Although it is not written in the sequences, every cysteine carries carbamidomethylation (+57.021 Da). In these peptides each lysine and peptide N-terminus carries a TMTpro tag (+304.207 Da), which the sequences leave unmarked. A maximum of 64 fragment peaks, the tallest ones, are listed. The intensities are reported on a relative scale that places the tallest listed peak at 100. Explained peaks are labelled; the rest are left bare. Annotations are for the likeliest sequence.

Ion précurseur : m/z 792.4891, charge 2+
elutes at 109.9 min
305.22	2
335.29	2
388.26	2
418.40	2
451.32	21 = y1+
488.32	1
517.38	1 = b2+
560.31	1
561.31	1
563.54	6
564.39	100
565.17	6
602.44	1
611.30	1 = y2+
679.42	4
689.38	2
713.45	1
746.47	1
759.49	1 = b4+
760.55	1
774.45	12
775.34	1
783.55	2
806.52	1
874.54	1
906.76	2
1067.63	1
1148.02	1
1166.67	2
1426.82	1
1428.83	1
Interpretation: LVLETLCK [very likely]
Calculated mass: 1582.9613 Da
Matched intensity: 13%
From protein: AT-rich interactive domain-containing protein 1B (ARID1B, Q8NFD5)
Protein positions: 2151-2158
Protein's organism: Homo sapiens
Neutral mass: 1582.964 Da
Order not fixed by the main ion series: L1-V2, L3-E4, T5-L6

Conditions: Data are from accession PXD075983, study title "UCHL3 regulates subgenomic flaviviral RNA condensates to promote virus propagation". Organism(s): Homo sapiens. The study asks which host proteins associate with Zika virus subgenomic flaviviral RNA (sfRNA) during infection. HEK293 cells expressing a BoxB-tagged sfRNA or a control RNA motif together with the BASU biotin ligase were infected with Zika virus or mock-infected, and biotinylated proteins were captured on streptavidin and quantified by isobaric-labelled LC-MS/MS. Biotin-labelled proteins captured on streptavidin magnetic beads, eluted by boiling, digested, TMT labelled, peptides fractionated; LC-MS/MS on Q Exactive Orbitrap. The sample: strain: HEK293; material: streptavidin pulldown of cell lysate; extract: biotinylated proteins (BASU proximity labelling, streptavidin enrichment); mixed conditions: ZIKV sfRNA-BoxB or control RNA motif, Zika virus or mock infection. Proteolytic enzyme: trypsin. MS instrument: Q Exactive HF | fragmentation: CID. Fragment tolerance: 0.5 m/z.